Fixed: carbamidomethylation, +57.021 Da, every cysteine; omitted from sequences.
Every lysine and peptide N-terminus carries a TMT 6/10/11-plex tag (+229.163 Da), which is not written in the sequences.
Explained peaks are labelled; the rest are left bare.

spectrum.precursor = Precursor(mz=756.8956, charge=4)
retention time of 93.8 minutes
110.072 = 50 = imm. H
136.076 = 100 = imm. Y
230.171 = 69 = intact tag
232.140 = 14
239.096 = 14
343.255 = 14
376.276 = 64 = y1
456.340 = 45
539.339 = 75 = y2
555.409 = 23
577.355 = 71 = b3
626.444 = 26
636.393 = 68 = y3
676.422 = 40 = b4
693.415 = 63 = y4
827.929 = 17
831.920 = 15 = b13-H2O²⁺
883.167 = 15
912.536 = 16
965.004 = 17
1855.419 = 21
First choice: YAIVQTYGDTTHTFVEYLGPYK
Match probability: 90%
Mods: only the fixed ones
Calculated mass: 3023.5686 Da
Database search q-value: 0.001
Precursor neutral mass: 3023.553 Da

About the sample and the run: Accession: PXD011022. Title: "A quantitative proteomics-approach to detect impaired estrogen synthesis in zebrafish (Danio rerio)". Organism: Danio rerio. Sample details: material: liver; time: 21 days exposure. The digest was prepared with trypsin. Source instrument: Q Exactive.